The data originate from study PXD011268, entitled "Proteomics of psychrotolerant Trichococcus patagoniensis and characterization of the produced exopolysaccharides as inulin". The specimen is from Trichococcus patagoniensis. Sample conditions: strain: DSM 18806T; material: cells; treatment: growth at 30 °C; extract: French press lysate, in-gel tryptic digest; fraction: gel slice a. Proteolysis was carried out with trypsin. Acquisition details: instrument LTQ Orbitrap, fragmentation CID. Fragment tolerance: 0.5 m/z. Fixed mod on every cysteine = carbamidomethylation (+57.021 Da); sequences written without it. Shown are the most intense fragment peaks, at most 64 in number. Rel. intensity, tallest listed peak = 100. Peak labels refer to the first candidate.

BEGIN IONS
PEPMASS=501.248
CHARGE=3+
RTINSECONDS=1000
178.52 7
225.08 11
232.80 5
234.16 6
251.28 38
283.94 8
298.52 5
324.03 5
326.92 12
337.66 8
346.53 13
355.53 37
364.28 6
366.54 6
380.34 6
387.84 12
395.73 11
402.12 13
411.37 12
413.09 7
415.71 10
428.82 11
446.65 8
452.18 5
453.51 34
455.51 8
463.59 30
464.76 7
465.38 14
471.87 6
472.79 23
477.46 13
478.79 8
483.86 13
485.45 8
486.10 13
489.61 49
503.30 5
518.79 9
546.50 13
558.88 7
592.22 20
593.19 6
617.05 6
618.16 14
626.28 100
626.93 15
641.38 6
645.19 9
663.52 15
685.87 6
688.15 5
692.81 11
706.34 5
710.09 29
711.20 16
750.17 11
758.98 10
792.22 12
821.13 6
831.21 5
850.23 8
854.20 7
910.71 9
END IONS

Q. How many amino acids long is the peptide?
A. 14 residues long.

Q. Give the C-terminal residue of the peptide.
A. Alanine, i.e. A.

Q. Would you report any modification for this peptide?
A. No, none.

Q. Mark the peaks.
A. 364.28 (y3 +HHA), 355.53 (y7++), 626.28 (y12++), 251.28 (b2 +LH), 380.34 (b3 +E), 592.22 (b5 +IV), 663.52 (b6 +A), 453.51 (b9++ +EGG), 411.37 (y8-H2O++), 387.84 (b7-H2O++), 465.38 (y4 or a4), 593.19 (b5 isotope)

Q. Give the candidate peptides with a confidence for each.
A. {"LHEIVAEGGMTHHA": "99%"}

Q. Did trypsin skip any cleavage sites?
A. No missed sites.

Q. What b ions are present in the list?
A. b2, b3, b5, b6 and b9.

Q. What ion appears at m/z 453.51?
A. m/z 453.51 is identified as b9++, representing the first 9 residues (LHEIVAEGG), charge 2+.

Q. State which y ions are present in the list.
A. y3, y7 and y12.